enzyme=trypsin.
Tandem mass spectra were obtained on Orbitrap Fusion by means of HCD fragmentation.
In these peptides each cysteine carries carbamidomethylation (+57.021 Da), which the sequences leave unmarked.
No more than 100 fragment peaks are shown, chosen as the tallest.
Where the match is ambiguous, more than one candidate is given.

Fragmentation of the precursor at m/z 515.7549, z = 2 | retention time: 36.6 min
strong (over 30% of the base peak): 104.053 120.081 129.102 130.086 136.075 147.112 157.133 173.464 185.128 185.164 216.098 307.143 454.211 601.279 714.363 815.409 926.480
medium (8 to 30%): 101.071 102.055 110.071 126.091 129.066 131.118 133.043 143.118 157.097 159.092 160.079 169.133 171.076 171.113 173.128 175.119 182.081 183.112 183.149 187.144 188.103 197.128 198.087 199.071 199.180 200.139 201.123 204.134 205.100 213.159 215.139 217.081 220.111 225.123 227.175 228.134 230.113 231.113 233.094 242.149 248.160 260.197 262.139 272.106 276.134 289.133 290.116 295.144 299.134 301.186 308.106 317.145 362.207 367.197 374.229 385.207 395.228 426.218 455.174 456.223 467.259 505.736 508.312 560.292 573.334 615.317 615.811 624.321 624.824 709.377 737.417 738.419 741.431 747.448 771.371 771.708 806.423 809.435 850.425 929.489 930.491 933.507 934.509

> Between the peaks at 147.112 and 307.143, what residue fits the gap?
gap=160.031; residue=cysteine (C) with carbamidomethylation; residue mass=160.031

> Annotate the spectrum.
147.112 -> y1 | 307.143 -> y2 | 454.211 -> y3 | 601.279 -> y4 | 714.363 -> y5 | 815.409 -> y6 | 216.098 -> b2 | 317.145 -> b3 | 129.102 -> y1-H2O | 130.086 -> y1-NH3 | 289.133 -> y2-H2O | 290.116 -> y2-NH3 | 456.223 -> y7-H2O²⁺ | 198.087 -> b2-H2O | 199.071 -> b2-NH3 | 299.134 -> b3-H2O | 188.103 -> a2 | 362.207 -> internal TLF | 455.174 -> internal FFC | 120.081 -> F immonium | 133.043 -> C(cam) immonium

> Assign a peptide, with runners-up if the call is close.
TNTLFFCK
Reliability: near certain